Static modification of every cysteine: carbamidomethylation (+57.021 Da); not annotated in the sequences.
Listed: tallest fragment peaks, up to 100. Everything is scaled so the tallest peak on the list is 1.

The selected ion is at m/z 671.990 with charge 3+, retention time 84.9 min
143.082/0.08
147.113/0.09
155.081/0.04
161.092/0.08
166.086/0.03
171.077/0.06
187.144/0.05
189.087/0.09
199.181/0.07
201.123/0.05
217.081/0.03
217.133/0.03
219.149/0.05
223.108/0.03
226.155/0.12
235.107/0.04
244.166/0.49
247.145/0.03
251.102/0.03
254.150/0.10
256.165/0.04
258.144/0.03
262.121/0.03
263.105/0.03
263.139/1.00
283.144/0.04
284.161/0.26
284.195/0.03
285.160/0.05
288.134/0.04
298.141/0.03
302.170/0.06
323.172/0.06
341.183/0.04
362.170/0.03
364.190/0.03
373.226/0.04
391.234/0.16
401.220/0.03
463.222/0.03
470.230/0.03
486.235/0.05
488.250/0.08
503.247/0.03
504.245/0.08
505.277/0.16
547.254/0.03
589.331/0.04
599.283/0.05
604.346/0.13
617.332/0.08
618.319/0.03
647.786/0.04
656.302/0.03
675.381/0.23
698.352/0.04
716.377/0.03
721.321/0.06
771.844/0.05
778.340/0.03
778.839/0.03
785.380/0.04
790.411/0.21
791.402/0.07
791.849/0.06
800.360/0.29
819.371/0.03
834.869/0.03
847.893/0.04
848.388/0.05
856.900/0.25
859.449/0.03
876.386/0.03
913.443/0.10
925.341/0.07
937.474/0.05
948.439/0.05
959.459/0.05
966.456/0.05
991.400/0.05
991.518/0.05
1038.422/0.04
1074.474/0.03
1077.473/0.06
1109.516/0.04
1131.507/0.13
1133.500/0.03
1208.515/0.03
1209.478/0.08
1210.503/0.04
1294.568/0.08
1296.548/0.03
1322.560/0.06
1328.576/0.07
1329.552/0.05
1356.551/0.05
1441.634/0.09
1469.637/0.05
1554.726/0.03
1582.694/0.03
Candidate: STILGTFYGDFDAVNFPK and a sodium ion in place of a proton (+21.982 Da), position not fixed by the fragments [0.90]
Protein: Putative lipoprotein (PBR_1964, D8DWD4)
Position in protein: 195-212
Species: Segatella baroniae
Precursor neutral mass: 2012.948 Da
Matched peaks: 147.113 y1 | 161.092 a2 | 171.077 b2-H2O | 189.087 b2 | 226.155 y2-H2O | 235.107 internal FD-CO | 244.166 y2 | 262.121 internal NF | 263.105 internal FD | 284.161 b3-H2O | 284.195 internal ILG | 302.170 b3 | 373.226 y3-H2O | 391.234 y3 | 488.250 y4-NH3 | 505.277 y4 | 604.346 y5 | 647.786 y11 2+ | 675.381 y6 | 721.321 y12 2+ | 771.844 y13 2+ | 790.411 y7 | 791.849 y14-NH3 2+ | 800.360 y14 2+ | 847.893 y15-H2O 2+ | 848.388 y15-NH3 2+ | 856.900 y15 2+ | 913.443 y16 2+ | 937.474 y8 | 1074.474 y9 | 1077.473 b10 | 1131.507 y10 | 1294.568 y11 | 1441.634 y12 | 1582.694 y14-NH3

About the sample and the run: Sample from Segatella baroniae B14. Proteins were cut into peptides with trypsin. Acquisition: HCD on Q Exactive HF.